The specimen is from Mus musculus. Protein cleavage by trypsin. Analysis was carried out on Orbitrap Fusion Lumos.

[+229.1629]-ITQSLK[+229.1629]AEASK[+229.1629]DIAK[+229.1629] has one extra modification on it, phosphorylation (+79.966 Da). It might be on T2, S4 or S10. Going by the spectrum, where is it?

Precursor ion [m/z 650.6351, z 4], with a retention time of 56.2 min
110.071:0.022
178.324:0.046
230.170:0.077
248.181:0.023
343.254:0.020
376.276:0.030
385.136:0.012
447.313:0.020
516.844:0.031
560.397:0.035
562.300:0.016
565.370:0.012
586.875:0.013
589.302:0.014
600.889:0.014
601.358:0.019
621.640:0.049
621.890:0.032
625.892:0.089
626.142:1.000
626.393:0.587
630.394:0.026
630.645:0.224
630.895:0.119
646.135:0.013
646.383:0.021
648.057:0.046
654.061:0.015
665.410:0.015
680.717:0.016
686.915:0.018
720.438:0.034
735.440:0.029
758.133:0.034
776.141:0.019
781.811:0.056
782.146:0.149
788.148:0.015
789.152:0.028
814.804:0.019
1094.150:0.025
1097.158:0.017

The answer is S10, corresponding to [+229.1629]-ITQSLK[+229.1629]AEAS[+79.9663]K[+229.1629]DIAK[+229.1629]. The observation of b6(2+) at 565.370, b7(2+) at 600.889 and b8(2+) at 665.410 is consistent with S10 and inconsistent with S4. When tested against b6(2+) at 565.370, b7(2+) at 600.889 and b8(2+) at 665.410, the placement at S10 holds and the placement at T2 does not.

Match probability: 99%
Interpreted peaks: {"626.142": "parent-H3PO4(4+)", "626.393": "parent-H3PO4(4+)+i", "230.170": "cleaved tag", "560.397": "y3", "516.844": "y5(2+)", "376.276": "y1", "735.440": "b10-H3PO4(2+)", "646.383": "parent-NH3(4+)", "447.313": "y2", "343.254": "b1", "686.915": "y9-H3PO4(2+)", "680.717": "b12(3+)", "665.410": "b8(2+)", "600.889": "b7(2+)", "646.135": "parent-H2O(4+)", "586.875": "y7-H3PO4(2+)", "565.370": "b6(2+)"}